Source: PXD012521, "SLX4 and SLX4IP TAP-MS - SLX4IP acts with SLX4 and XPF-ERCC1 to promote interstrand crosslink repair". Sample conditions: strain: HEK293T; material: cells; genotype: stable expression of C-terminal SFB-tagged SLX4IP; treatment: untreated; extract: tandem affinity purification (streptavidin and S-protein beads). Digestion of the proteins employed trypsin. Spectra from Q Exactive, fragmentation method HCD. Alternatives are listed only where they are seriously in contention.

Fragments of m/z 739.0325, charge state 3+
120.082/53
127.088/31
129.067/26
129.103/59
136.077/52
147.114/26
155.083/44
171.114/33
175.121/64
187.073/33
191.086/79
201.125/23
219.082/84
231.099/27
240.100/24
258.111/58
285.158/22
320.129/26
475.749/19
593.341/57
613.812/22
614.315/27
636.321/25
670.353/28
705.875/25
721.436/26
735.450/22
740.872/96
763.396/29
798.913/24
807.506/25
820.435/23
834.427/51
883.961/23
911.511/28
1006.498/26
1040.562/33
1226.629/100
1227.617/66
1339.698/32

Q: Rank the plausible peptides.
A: M[+15.9949]ATEVAADALGEEW[+3.9949]KGYVVR, probable

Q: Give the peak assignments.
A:
y1+: 175.121
y5+: 593.341
y6+: 721.436
y7+: 911.511
y8+: 1040.562
y10+: 1226.629
y10++: 613.812
y11+: 1339.698
y11++: 670.353
y12++: 705.875
y13++: 763.396
y14++: 798.913
y15++: 834.427
y16++: 883.961
b2+: 219.082
b3+: 320.129
b2-CH4SO+: 155.083
a2+: 191.086
internal-VA: 171.114
internal-AD: 187.073
internal-TE: 231.099
internal-AAD: 258.111
immonium Y: 136.077
y10++ isotope: 614.315